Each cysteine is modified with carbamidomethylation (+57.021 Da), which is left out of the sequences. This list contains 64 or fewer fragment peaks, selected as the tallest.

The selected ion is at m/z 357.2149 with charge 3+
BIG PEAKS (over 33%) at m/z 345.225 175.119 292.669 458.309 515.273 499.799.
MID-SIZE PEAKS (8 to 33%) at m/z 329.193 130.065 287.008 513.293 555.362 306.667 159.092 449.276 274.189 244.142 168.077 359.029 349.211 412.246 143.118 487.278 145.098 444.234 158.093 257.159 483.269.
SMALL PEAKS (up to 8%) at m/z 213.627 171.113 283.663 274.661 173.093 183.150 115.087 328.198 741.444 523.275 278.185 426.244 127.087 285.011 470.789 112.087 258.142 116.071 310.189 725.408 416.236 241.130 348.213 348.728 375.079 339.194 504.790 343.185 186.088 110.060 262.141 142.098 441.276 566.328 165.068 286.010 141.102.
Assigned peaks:
112.09: R-NH3 immonium
143.12: internal AV-CO
145.10: a2
158.09: y1-NH3
159.09: W immonium
171.11: internal AV
173.09: b2
175.12: y1
257.16: y2-NH3
258.14: b4++
274.19: y2
278.19: y5++
306.67: b5++
328.20: y3-NH3
329.19: b3
345.23: y3
444.23: internal TRW
449.28: y7++
458.31: y4
487.28: a4
499.80: y8++
515.27: b4
555.36: y5
725.41: b6
741.44: y6
Potential peptides: {"ATRWPLAVR": "near certain, 99%"}
Mods: none
Formula: C49H80N16O11
Calculated monoisotopic mass: 1068.6192 Da
Mass error: +3.4 ppm
Source protein: Mitochondrial fission process protein 1 (MTFP1, Q9UDX5)
Precursor neutral mass: 1068.623 Da
Order not fixed by the main ion series: none

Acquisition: Sample origin: Homo sapiens. Cell pellets lysed in CHAPS buffer; HLA-I complexes immunoprecipitated with W6/32 on magnetic protein A beads; acid elution, C18 cleanup, stepwise acetonitrile fractions pooled into three pools; nanoLC C18 90-min gradient, Orbitrap Exploris 480 DDA, HCD. Recorded for this sample: strain: BT245; material: cells; genotype: H3K27M mutant (parental); health: diffuse midline glioma, H3K27-altered; treatment: untreated; medium: tumour stem medium; extract: HLA class I immunoprecipitation (W6/32). Digestion enzyme: none used. These are HCD spectra acquired on Orbitrap Exploris 480.